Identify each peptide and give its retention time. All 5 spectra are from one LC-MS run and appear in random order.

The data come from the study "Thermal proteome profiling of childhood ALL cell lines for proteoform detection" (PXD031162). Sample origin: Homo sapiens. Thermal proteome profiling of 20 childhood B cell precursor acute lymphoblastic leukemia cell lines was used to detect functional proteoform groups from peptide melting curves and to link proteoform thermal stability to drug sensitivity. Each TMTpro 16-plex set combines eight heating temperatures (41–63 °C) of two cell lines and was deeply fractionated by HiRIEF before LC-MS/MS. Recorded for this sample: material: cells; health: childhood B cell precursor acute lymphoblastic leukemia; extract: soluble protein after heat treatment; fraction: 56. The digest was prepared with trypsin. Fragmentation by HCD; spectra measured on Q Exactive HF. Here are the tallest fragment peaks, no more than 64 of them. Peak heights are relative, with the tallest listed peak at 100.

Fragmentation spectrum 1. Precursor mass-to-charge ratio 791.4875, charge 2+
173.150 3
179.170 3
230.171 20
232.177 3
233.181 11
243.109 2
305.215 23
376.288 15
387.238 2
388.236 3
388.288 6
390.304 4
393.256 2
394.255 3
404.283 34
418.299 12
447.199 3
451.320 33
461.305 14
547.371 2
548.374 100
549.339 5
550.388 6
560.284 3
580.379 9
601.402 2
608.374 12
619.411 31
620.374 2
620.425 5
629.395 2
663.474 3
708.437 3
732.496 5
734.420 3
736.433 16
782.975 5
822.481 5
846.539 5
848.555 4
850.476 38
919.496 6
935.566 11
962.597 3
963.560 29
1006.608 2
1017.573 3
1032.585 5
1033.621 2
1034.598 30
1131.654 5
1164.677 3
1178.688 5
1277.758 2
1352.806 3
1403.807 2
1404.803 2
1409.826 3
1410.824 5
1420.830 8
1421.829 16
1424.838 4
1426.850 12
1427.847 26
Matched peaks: whole tag (305.215), a1 (390.304), b1 (418.299), y1 (451.320), b2 (549.339), y2 (550.388), b3 (620.374), y3 (663.474), b4 (734.420), p-NH3(2+) (782.975), y5 (848.555), b6 (919.496), y6 (962.597), b7 (1032.585), b8 (1131.654), y8 (1164.677)
What it could be:
1. [TMTpro]-LMANGQLVK[TMTpro], 95%
Likely interfering peptide: [TMTpro]-VGFQNIAPK[TMTpro] (2+), giving b2 (461.305), y2 (548.374), b3 (608.374), y3 (619.411), y4 (732.496), b4 (736.433), y5 (846.539), b5 (850.476), b6 (963.560), b7 (1034.598), y8 (1178.688)
Elution time: 40.2 minutes

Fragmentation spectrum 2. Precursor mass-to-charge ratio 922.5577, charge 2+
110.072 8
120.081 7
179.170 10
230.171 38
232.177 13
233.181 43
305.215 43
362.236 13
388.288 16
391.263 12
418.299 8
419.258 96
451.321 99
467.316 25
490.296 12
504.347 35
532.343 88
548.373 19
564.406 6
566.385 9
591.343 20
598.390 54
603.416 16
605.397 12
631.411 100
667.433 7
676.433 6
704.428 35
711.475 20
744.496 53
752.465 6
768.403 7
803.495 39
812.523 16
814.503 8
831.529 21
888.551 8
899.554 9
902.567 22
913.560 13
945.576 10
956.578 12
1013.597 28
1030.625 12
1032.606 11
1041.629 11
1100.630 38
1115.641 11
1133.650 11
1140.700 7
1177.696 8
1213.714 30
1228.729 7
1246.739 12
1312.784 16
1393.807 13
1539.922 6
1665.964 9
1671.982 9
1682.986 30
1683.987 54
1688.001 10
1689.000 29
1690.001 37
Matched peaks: imm F (120.081), whole tag (305.215), a1 (391.263), b1 (419.258), y1 (451.321), a2 (504.347), b2 (532.343), y2 (598.390), a3 (603.416), b3 (631.411), y11-H2O(2+) (704.428), y3 (711.475), b4 (744.496), y4 (812.523), b5-NH3 (814.503), b5 (831.529), b6 (888.551), y5 (899.554), p-H2O(2+) (913.560), b7 (945.576), y6 (956.578), y7 (1013.597), b8 (1032.606), y8 (1100.630), b9-H2O (1115.641), b9 (1133.650), y9 (1213.714), b10-H2O (1228.729), b10 (1246.739), y10 (1312.784), b11 (1393.807)
What it could be:
1. [TMTpro]-NIVLSGGSTLFK[TMTpro], 90%
Elution time: 49.5 minutes

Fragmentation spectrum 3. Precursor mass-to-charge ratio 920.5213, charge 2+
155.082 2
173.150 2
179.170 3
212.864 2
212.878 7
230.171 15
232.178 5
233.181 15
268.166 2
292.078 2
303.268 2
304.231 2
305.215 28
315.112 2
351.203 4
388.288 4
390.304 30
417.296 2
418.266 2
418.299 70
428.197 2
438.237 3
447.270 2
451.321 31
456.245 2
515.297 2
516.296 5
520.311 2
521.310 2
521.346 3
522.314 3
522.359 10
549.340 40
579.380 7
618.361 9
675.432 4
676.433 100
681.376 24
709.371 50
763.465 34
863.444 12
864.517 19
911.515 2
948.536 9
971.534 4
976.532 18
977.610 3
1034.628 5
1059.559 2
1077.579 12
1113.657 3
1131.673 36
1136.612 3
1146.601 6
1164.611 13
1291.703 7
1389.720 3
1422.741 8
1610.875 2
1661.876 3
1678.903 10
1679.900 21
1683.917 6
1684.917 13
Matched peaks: PG internal (155.082), PGL internal (268.166), MC[Carbamidomethyl] internal (292.078), whole tag (305.215), C[Carbamidomethyl]PG internal (315.112), a1 (390.304), b1 (418.299), C[Carbamidomethyl]PGL internal (428.197), y1 (451.321), PGLTS internal (456.245), a2 (521.346), y2 (522.359), b2 (549.340), y3 (579.380), y4 (676.433), a3 (681.376), b3 (709.371), y5 (763.465), b5 (863.444), y6 (864.517), p-H2O(2+) (911.515), a6 (948.536), b6 (976.532), y8 (1034.628), b7-H2O (1059.559), b7 (1077.579), y9-H2O (1113.657), y9 (1131.673), a8 (1136.612), b8-H2O (1146.601), b8 (1164.611), y10 (1291.703), b11 (1389.720), y11 (1422.741)
What it could be:
1. [TMTpro]-IMC[Carbamidomethyl]PGLTSPGAK[TMTpro], 99%
Elution time: 40.6 minutes

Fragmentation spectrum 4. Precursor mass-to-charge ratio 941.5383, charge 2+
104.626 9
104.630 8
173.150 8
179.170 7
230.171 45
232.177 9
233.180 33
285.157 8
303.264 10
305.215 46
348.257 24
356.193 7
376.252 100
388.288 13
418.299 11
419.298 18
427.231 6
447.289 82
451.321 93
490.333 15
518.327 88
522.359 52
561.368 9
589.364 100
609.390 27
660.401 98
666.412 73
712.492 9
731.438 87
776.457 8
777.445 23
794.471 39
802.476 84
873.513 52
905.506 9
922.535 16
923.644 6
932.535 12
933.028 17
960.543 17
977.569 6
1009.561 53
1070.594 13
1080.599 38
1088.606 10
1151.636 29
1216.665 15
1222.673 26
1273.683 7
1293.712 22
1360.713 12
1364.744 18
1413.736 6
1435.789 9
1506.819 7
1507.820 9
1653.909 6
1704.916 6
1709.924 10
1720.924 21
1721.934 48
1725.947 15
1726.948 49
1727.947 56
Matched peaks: AAAA internal (285.157), whole tag (305.215), a1 (348.257), b1 (376.252), a2 (419.298), b2 (447.289), y1 (451.321), a3 (490.333), b3 (518.327), y2 (522.359), a4 (561.368), b4 (589.364), y3 (609.390), b5 (660.401), y4 (666.412), b6 (731.438), y5-H2O (776.457), y5-NH3 (777.445), y5 (794.471), b7 (802.476), b8 (873.513), y6-NH3 (905.506), y6 (922.535), p-H2O(2+) (932.535), p-NH3(2+) (933.028), b9 (960.543), y7 (1009.561), b10-H2O (1070.594), y8 (1080.599), b10 (1088.606), y9 (1151.636), b11 (1216.665), y10 (1222.673), b12 (1273.683), y11 (1293.712), b13 (1360.713), y12 (1364.744), b14-H2O (1413.736), y13 (1435.789), y14 (1506.819), y14 isotope (1507.820)
What it could be:
1. [TMTpro]-AAAAAAAASQQGSAK[TMTpro], 99%
Elution time: 28.4 minutes

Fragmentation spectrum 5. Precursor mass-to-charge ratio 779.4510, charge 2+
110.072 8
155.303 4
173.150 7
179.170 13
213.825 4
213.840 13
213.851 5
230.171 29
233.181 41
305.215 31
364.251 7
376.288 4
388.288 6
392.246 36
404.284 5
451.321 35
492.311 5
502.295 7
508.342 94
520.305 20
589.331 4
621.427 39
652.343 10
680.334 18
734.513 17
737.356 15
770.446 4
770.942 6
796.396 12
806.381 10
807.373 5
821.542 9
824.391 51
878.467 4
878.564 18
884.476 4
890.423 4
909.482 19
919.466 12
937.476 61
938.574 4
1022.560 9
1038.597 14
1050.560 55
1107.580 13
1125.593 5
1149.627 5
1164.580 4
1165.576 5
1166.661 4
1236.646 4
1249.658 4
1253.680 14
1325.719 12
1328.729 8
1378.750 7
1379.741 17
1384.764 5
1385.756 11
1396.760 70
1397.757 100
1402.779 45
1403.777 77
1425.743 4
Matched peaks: whole tag (305.215), a1 (364.251), b1 (392.246), y1 (451.321), a2 (492.311), b2-H2O (502.295), y2 (508.342), b2 (520.305), y3 (621.427), a3 (652.343), b3 (680.334), y4 (734.513), b4 (737.356), p-H2O(2+) (770.446), p-NH3(2+) (770.942), a5 (796.396), b5-H2O (806.381), y5 (821.542), b5 (824.391), y6 (878.564), a6 (909.482), b6-H2O (919.466), b6 (937.476), a7 (1022.560), y7 (1038.597), b7 (1050.560), b8 (1107.580), y8-NH3 (1149.627), y8 (1166.661)
What it could be:
1. [TMTpro]-SQC[Carbamidomethyl]GSLIGK[TMTpro], 99%
Elution time: 33.3 minutes